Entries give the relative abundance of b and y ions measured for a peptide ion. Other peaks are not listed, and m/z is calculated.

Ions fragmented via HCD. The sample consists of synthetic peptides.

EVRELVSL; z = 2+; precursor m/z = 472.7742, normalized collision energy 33
132.102 999 y1
219.134 729 y2
229.118 320 b2
514.262 140 b4
627.346 609 b5
716.430 50 y6
726.414 559 b6
813.446 210 b7

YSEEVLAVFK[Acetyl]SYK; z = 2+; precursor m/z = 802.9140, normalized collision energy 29
251.103 110 b2
310.176 40 y2
380.145 90 b3
397.208 130 y3
509.188 260 b4
567.314 160 y4
608.256 150 b5
714.382 400 y5
721.340 40 b6
792.377 70 b7
813.451 380 y6
884.488 809 y7
891.446 20 b8
997.572 999 y8
1096.640 330 y9
1225.683 200 y10
1354.725 130 y11

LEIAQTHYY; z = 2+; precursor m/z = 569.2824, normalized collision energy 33
182.081 180 y1
243.134 999 b2
345.145 60 y2
356.218 60 b3
482.203 360 y3
583.251 240 y4
711.310 140 y5
782.347 609 y6
793.420 40 b7
895.431 529 y7
1024.473 110 y8